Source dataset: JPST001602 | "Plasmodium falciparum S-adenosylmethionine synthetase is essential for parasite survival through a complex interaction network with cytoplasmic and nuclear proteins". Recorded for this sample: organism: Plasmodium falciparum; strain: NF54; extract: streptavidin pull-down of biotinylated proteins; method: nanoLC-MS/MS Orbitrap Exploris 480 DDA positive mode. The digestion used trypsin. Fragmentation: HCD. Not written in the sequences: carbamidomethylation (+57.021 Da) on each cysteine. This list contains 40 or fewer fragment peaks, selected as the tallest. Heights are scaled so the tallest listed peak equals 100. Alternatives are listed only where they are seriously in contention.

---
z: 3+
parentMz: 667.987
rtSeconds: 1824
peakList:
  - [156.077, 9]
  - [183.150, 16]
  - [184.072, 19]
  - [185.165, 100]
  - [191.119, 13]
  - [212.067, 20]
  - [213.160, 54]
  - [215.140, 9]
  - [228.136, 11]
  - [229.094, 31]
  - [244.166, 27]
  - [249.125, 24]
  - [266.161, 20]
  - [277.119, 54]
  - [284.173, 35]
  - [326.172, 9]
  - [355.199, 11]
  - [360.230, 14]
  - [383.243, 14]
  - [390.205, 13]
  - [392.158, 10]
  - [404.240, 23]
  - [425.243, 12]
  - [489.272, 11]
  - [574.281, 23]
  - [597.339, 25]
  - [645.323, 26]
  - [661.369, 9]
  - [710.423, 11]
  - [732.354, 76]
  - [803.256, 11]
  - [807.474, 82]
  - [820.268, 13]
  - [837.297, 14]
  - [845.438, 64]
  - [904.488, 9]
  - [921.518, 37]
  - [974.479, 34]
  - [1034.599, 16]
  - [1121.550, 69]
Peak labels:
  284.173 y2 +HK
  383.243 y3 +V
  597.339 y5 +DV
  710.423 y6 +I
  807.474 y7 +P
  404.240 y7 2+
  921.518 y8 +N
  1034.599 y9 +L
  229.094 b2 +NN
  392.158 b3 +Y
  837.297 b7
  266.161 y2-H2O
  904.488 y8-NH3
  212.067 b2-NH3
  326.172 int(PID)
  425.243 int(PIDV)
  661.369 int(PIDVVH)
Peptide: NNYDENSMLNPIDVVHK - very high
Mods: none
Matched intensity: 35%
Bonds covered: 10 of 16
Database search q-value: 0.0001
Neutral mass: 2000.939 Da
Stretches of unproven order: D4-S7, D13-V14, H16-K17
Likely interfering peptide: LVFELSASDQPK (2+), giving b2 213.160, y2 244.166, b3 360.230, b4 489.272, y5 574.281, y6 645.323, y7 732.354, y8 845.438, y9 974.479, y10 1121.550